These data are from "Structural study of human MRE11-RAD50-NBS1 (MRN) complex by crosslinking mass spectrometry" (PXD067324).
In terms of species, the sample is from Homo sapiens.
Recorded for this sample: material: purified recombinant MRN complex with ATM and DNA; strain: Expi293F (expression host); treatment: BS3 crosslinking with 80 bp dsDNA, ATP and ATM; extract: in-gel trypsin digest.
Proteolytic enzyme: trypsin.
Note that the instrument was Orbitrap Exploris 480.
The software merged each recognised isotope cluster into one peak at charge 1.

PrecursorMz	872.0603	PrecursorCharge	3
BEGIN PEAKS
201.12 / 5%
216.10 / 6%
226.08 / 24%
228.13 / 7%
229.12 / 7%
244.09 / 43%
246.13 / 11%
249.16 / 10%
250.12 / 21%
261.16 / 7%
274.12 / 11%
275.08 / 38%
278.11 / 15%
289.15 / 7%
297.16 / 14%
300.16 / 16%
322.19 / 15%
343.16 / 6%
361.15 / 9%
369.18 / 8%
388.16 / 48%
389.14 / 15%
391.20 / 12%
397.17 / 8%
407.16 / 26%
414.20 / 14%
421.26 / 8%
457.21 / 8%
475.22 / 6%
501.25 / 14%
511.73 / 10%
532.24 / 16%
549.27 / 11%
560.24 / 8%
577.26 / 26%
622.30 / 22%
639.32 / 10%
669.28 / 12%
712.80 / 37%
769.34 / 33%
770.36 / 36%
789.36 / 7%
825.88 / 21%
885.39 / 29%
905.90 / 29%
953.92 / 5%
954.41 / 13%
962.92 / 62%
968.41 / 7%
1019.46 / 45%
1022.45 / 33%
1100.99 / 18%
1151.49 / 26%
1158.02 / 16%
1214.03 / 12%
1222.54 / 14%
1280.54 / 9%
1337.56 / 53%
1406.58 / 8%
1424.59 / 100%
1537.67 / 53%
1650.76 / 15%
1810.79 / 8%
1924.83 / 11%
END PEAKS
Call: AVENYINC[Carbamidomethyl]LLSGEEHDMW[Dioxidation]VFR
Match confidence: 90%
Modifications: carbamidomethylation on C8 and dioxidation on W18
Monoisotopic mass: 2613.1628 Da
Source protein: Serine-protein kinase ATM (ATM, Q13315)
Protein positions: 2466-2486
Protein's organism: Homo sapiens
Precursor neutral mass: 2613.159 Da
Labelled peaks: int. LS at 201.12, int. EN-CO at 216.10, int. EN-H2O at 226.08, int. IN at 228.13, int. VE at 229.12, int. EN at 244.09, int. C[Carbamidomethyl]L-CO at 246.13, int. NY-CO at 250.12, int. C[Carbamidomethyl]L at 274.12, int. NC[Carbamidomethyl] at 275.08, int. NY at 278.11, b3 at 300.16, y2 at 322.19, int. VEN at 343.16, int. INC[Carbamidomethyl] at 388.16, int. ENY-H2O at 389.14, int. NYI at 391.20, b4-NH3 at 397.17, int. ENY at 407.16, b4 at 414.20, y3 at 421.26, int. INC[Carbamidomethyl]L at 501.25, y7(2+) at 511.73, a5 at 549.27, b5-NH3 at 560.24, b5 at 577.26, y4-NH3 at 622.30, y4 at 639.32, y10(2+) at 669.28, y11(2+) at 712.80, y12(2+) at 769.34, y5 at 770.36, y13(2+) at 825.88, y6 at 885.39, y14(2+) at 905.90, y15-H2O(2+) at 953.92, y15-NH3(2+) at 954.41, y15(2+) at 962.92, y16(2+) at 1019.46, y7 at 1022.45, y17(2+) at 1100.99, y8 at 1151.49, y18(2+) at 1158.02, y19-NH3(2+) at 1214.03, y19(2+) at 1222.54, y9 at 1280.54, y10 at 1337.56, y11-H2O at 1406.58, y11 at 1424.59, y12 at 1537.67, y13 at 1650.76, y14 at 1810.79, y15 at 1924.83